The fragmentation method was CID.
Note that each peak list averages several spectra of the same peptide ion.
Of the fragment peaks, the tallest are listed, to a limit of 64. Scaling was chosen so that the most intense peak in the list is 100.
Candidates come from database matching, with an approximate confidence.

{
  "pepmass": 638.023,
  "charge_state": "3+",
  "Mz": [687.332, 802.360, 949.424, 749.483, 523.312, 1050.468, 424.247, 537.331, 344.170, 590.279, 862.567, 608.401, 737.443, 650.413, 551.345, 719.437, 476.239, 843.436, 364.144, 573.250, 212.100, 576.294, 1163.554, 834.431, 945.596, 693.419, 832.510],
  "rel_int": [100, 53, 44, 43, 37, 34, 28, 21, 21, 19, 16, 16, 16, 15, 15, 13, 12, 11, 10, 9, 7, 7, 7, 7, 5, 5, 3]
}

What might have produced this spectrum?
ILPNIVVLTFDPNSDVR [confident, 99%]

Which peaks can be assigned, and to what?
212.100 internal PN
344.170 y6^2
364.144 internal TFD
424.247 internal PNIV
476.239 y4
523.312 internal PNIVV
551.345 b5
573.250 y5-NH3
590.279 y5
650.413 b6
687.332 y6
749.483 b7
802.360 y7
834.431 y15-H2O^2
843.436 y15^2
862.567 b8
945.596 b9-H2O
949.424 y8
1050.468 y9
1163.554 y10

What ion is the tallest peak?
The signal at m/z 687.332 is annotated y6: the last 6 residues (PNSDVR), charge 1+.